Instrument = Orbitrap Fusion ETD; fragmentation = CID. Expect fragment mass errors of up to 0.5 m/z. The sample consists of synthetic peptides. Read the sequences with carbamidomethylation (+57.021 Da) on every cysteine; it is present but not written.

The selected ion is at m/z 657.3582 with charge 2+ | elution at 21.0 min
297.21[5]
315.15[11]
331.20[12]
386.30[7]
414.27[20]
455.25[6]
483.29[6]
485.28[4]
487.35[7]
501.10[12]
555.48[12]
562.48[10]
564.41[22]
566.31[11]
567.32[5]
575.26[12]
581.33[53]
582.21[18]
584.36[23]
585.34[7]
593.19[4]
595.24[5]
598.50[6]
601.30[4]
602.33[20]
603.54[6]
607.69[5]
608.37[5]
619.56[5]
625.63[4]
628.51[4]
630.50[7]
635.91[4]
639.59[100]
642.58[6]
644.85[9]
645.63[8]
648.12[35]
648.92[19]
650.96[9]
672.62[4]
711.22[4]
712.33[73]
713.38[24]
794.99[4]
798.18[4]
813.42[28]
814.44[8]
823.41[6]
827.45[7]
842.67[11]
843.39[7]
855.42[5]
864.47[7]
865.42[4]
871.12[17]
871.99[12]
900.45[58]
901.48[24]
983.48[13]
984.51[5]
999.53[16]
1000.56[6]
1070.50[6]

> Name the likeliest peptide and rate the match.
VSQVSTPGAGVSPK
Confidence: 99%
Next best: n/a

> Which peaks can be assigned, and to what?
331.20 (y3), 487.35 (y5), 712.33 (y8), 813.42 (y9), 900.45 (y10), 999.53 (y11), 564.41 (y12 2+), 315.15 (b3), 414.27 (b4), 501.10 (b5), 602.33 (b6), 827.45 (b9), 983.48 (b11), 1070.50 (b12), 297.21 (b3-H2O), 483.29 (b5-H2O), 584.36 (b6-H2O), 386.30 (a4), 648.12 (precursor-H2O 2+), 713.38 (y8 13C), 814.44 (y9 13C), 901.48 (y10 13C), 984.51 (b11 13C), 1000.56 (y11 13C)

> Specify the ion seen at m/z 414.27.
m/z 414.27 corresponds to b4, i.e. the first 4 residues (VSQV), charge 1+.

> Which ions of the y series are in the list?
y3, y5, y8, y9, y10, y11 and y12.

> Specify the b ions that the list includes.
b3, b4, b5, b6, b9, b11 and b12.